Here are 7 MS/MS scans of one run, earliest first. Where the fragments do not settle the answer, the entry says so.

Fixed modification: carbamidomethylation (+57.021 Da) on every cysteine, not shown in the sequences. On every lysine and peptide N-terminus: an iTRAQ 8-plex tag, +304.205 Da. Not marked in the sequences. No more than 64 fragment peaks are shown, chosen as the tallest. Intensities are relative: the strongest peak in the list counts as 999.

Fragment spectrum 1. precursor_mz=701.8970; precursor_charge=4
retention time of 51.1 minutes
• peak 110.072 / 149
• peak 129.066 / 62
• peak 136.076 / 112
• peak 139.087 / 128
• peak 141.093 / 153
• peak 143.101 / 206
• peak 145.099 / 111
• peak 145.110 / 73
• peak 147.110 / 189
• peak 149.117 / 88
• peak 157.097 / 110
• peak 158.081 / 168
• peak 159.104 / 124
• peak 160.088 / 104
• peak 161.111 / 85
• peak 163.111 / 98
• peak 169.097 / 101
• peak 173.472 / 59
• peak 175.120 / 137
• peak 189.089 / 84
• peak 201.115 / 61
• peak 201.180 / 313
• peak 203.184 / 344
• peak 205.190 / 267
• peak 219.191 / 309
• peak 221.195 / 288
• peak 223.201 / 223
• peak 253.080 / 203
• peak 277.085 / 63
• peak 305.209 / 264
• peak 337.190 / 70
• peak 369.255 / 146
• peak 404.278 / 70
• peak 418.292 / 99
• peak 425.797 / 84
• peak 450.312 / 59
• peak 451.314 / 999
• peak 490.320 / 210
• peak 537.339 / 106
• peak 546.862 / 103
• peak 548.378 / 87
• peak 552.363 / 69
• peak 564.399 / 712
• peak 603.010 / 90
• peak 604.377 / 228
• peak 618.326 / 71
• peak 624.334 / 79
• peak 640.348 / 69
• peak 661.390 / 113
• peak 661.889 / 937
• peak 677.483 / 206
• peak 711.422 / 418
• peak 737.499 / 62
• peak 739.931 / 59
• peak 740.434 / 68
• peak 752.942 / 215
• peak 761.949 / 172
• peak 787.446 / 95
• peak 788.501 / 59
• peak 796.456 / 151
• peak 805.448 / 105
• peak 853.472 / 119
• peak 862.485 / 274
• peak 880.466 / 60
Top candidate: KLELDDVTSNM[Oxidation]EQIIK (confidence 0.99)
PTMs: oxidation on M11; Chemical formula: C101[13C]21H210N29[15N]3O39S; Share of listed intensity explained: 48%; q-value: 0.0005; Observed mass: 2803.559 Da
Marked peaks: y1 451.314, b6²⁺ 661.889, y2 564.399, b7²⁺ 711.422, b10²⁺ 862.485, intact tag 305.209, b5²⁺ 604.377, b8-H2O²⁺ 752.942, b3²⁺ 490.320, y3 677.483, b8²⁺ 761.949, b9-H2O²⁺ 796.456, b1²⁺ 369.255, b10-H2O²⁺ 853.472, b4²⁺ 546.862, b2²⁺ 425.797, internal-M[Oxidation]E 277.085, b1 737.499

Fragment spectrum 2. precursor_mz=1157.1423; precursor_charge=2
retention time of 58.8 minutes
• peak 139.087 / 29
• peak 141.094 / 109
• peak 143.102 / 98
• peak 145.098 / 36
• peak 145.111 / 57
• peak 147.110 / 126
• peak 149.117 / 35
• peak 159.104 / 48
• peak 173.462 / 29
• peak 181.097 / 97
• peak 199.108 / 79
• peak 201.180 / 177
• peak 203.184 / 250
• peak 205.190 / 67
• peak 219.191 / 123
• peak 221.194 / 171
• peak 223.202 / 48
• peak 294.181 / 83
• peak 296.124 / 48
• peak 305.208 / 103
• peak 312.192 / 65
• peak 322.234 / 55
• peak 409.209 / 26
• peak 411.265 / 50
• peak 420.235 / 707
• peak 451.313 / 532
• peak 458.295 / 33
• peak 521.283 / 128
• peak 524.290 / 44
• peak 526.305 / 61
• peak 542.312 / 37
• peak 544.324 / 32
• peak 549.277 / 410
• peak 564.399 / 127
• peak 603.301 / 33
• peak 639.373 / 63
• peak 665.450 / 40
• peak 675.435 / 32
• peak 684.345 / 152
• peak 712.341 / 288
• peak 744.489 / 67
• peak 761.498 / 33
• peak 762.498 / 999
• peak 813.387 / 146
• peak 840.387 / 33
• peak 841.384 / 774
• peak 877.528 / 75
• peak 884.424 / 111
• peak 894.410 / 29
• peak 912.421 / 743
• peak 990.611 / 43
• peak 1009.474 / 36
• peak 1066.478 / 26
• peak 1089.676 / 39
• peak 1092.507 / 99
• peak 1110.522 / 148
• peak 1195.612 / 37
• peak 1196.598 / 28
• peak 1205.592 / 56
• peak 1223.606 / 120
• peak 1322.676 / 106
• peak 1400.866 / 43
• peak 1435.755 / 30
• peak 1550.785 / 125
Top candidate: DEYEAPTIVLDPTIK as its M+1 isotope (confidence 0.99)
PTMs: only the fixed ones; Chemical formula: C91[13C]14H170N22[15N]2O33; Share of listed intensity explained: 75%; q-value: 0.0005; Observed mass: 2312.270 Da (M+1 peak)
Marked peaks: y4 762.498, b4 841.384, b5 912.421, b1 420.235, y1 451.313, b2 549.277, b3 712.341, a3 684.345, b7 1110.522, a4 813.387, a2 521.283, y2 564.399, b11 1550.785, b8 1223.606, a5 884.424, b9 1322.676, b7-H2O 1092.507, internal-PT-H2O 181.097, internal-PTI-H2O 294.181, internal-PT 199.108, y5 877.528, y4-H2O 744.489, internal-PTI 312.192, b8-H2O 1205.592, y6 990.611, y10 1400.866, y3 665.450, y7 1089.676, a8 1195.612, b6 1009.474, b10 1435.755, b5-H2O 894.410

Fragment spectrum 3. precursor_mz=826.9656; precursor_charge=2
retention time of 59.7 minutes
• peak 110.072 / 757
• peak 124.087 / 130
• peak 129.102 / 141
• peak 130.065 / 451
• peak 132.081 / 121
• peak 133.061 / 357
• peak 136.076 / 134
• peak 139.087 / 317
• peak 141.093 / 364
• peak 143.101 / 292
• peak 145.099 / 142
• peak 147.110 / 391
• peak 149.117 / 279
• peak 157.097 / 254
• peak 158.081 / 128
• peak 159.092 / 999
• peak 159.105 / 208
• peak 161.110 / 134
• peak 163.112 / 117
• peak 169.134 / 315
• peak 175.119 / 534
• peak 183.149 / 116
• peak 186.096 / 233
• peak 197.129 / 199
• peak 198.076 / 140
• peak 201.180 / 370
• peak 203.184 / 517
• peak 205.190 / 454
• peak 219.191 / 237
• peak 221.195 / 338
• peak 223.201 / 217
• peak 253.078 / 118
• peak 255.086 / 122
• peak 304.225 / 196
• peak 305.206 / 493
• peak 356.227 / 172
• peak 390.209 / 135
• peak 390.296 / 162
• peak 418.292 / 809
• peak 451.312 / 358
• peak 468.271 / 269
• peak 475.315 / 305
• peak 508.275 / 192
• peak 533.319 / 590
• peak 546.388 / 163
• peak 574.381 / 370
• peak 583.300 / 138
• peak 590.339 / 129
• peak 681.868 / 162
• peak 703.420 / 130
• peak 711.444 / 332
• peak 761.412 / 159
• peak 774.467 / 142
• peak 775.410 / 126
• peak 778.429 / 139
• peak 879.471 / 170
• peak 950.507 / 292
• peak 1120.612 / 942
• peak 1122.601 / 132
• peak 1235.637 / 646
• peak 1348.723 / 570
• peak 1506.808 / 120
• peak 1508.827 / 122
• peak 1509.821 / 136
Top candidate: IDGLATFQISGAR (confidence 0.99)
PTMs: only the fixed ones; Chemical formula: C66[13C]7H121N20[15N]O22; Share of listed intensity explained: 26%; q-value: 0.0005; Organism: Sus scrofa; Observed mass: 1651.917 Da
Marked peaks: y11 1120.612, b1 418.292, y12 1235.637, b2 533.319, y1 175.119, y9 950.507, y8 879.471, a1 390.296, b5 774.467, y7 778.429, y4 390.209, b4 703.420, b3 590.339

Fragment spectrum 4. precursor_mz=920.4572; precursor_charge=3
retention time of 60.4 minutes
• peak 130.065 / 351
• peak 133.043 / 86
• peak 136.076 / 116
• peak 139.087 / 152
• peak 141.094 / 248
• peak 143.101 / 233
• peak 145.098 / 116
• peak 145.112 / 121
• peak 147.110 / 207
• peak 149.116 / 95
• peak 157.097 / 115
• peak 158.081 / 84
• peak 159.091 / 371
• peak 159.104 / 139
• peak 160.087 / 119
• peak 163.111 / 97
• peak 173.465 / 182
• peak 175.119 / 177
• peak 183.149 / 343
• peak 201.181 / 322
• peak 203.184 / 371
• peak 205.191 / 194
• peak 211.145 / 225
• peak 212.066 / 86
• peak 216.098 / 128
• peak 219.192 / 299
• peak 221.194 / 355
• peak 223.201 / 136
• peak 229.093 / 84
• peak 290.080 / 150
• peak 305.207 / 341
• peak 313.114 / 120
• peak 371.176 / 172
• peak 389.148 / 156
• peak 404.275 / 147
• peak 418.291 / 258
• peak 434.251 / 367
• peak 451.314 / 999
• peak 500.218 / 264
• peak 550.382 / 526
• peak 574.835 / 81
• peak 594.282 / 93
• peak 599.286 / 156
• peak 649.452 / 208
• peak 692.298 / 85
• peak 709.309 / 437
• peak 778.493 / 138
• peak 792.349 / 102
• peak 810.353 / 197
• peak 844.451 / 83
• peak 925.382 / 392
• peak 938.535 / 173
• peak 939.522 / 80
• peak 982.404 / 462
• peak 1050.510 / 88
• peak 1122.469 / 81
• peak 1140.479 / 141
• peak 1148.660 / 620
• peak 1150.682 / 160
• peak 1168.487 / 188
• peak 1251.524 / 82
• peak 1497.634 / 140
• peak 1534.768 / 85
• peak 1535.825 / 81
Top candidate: ECDTN[Deamidated]GWTNNIPLCEVVK as its M+1 isotope (confidence 0.90)
PTMs: deamidation on N5; Chemical formula: C104[13C]14H188N30[15N]2O39S2; Share of listed intensity explained: 55%; Observed mass: 2758.350 Da (M+1 peak)
Marked peaks: y1 451.314, y7 1148.660, y2 550.382, b6 982.404, b3 709.309, b5 925.382, imm W 159.091, b1 434.251, internal-IP-CO 183.149, internal-PLCE 500.218, internal-IP 211.145, y3 649.452, b4 810.353, b7 1168.487, y5 938.535, internal-PLCEV 599.286, internal-CEV 389.148, internal-CE 290.080, a7 1140.479, b10 1497.634, y4 778.493, internal-TN 216.098, b4-H2O 792.349, b2 594.282, imm C(cam) 133.043, internal-NN 229.093, b8-H2O 1251.524, y7²⁺ 574.835

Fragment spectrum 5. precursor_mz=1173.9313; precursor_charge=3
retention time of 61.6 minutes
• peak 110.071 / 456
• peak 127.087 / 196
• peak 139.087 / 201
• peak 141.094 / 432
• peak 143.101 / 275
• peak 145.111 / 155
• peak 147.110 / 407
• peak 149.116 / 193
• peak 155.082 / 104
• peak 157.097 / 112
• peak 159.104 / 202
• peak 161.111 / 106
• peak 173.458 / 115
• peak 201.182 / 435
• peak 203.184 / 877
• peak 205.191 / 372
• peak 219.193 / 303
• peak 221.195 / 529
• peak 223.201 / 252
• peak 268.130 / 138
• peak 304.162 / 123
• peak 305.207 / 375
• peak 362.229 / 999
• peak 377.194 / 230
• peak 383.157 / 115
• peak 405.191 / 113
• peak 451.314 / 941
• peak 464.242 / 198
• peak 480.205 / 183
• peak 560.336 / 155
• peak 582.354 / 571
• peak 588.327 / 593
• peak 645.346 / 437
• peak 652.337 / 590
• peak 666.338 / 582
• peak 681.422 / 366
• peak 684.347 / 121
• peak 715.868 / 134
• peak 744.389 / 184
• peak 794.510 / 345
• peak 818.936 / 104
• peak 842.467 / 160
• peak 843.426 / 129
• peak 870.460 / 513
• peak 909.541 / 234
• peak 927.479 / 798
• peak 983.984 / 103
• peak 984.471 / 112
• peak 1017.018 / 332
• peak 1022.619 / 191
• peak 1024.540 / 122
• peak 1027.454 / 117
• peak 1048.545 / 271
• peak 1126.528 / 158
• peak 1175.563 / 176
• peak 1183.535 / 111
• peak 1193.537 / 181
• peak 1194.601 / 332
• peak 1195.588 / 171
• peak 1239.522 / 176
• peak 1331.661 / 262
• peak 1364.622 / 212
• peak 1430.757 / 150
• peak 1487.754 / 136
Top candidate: GPEGPQGPP[Oxidation]GHVGPP[Oxidation]GPDECEILDIVMK (confidence 0.65)
Observed mass: 3518.772 Da
Marked peaks: b1 362.229, y1 451.314, b7 927.479, b3 588.327, b11²⁺ 666.338, y2 582.354, b6 870.460, imm H 110.071, b4 645.346, y3 681.422, y4 794.510, b10 1194.601, y15²⁺ 1017.018, b11 1331.661, y5 909.541, internal-GP-CO 127.087, y6 1022.619, b13²⁺ 744.389, internal-PP[Oxidation]GPD 480.205, a6 842.467, a3 560.336, b12 1430.757, internal-GPP[Oxidation] 268.130, b13 1487.754, b12²⁺ 715.868, b8 1024.540, internal-P[Oxidation]GPD 383.157, internal-VG 157.097, internal-GP 155.082, b18²⁺ 983.984

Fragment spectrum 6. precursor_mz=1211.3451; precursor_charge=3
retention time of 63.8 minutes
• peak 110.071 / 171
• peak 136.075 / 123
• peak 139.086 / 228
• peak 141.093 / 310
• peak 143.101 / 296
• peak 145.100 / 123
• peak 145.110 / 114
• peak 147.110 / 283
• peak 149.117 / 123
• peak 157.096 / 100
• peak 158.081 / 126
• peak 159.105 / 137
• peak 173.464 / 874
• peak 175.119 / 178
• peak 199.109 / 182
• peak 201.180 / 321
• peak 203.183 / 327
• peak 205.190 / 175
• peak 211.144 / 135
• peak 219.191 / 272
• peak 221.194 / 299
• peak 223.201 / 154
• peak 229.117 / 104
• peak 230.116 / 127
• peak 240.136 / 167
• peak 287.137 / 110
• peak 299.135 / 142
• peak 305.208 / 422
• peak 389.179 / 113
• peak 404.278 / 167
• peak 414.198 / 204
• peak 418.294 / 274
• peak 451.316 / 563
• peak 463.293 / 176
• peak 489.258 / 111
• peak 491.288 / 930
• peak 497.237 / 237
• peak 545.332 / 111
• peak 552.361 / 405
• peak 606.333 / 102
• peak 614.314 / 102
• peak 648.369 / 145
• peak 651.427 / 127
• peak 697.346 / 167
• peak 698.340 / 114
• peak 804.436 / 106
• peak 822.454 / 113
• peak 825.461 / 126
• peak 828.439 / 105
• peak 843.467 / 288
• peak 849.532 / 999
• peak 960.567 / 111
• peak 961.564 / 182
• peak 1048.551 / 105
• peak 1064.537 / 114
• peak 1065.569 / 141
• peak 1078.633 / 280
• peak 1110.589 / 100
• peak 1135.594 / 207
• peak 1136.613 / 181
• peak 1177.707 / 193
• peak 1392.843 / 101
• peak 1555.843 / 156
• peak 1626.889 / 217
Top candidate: WPGPTPGLTTIEAPTSQTVTLVTQPTVTK as its M+2 isotope (confidence 0.90)
PTMs: only the fixed ones; Chemical formula: C150[13C]14H269N39[15N]2O50; Share of listed intensity explained: 33%; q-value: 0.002; Observed mass: 3631.013 Da (M+2 peak)
Marked peaks: y5 849.532, b1 491.288, y1 451.316, y2 552.361, b5 843.467, y7 1078.633, internal-PTSQ 414.198, y8 1177.707, y6-NH3+i 961.564, a1 463.293, y3 651.427, b5-H2O 825.461, y6-NH3 960.567, internal-PTSQTV 614.314

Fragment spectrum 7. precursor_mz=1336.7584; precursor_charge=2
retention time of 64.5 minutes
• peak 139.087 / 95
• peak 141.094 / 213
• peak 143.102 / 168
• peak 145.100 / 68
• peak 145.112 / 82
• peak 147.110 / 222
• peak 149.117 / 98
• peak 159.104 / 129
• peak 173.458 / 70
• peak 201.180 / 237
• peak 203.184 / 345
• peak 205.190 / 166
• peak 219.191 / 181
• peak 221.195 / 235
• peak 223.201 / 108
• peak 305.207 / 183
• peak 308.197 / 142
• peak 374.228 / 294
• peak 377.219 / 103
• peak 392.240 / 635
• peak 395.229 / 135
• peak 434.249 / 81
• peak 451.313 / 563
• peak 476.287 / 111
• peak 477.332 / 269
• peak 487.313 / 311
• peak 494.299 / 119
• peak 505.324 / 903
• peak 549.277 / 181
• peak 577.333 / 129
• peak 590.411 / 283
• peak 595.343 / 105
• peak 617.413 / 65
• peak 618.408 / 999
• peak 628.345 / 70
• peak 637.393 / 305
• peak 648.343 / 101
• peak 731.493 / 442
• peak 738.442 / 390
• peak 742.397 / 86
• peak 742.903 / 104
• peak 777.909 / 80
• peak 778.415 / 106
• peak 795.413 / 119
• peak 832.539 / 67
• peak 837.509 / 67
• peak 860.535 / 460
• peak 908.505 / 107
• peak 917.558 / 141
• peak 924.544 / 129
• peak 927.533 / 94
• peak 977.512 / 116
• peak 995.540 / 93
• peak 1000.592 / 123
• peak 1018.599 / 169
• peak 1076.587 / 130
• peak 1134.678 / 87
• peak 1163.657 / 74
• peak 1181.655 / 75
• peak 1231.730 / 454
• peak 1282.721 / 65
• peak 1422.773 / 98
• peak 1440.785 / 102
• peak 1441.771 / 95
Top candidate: SLILEGTYTGTPPISVTWK as its M+1 isotope (confidence 0.99)
PTMs: only the fixed ones; Chemical formula: C110[13C]14H199N27[15N]2O35; Share of listed intensity explained: 60%; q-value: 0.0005; Observed mass: 2671.502 Da (M+1 peak)
Marked peaks: b3 618.408, b2 505.324, b1 392.240, y1 451.313, b5 860.535, y8 1231.730, b4 731.493, y3 738.442, b2-H2O 487.313, y2 637.393, a3 590.411, a2 477.332, b7 1018.599, internal-PPI 308.197, b6 917.558, internal-PPIS 395.229, y5 924.544, b7-H2O 1000.592, internal-PPISVT 595.343, b11 1440.785, b11-H2O 1422.773, y7 1134.678, b8 1181.655, b8-H2O 1163.657, a5 832.539, y4 837.509, b9 1282.721

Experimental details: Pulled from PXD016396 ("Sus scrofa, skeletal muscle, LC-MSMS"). organism=Sus scrofa domesticus. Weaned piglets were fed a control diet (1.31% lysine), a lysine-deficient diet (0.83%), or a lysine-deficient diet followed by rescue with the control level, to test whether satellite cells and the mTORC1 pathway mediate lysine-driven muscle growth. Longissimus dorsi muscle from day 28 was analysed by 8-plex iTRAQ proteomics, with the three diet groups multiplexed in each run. Experimental condition: run type: fraction series; strain: Duroc x Landrace x Large White crossbred; material: longissimus dorsi skeletal muscle; multiplexed diets: control (1.31% lysine), lysine deficiency (0.83% lysine), lysine rescue, pooled reference; fraction: 10. Proteins were proteolysed with trypsin. Fragment spectra were generated by HCD and measured on Orbitrap Fusion.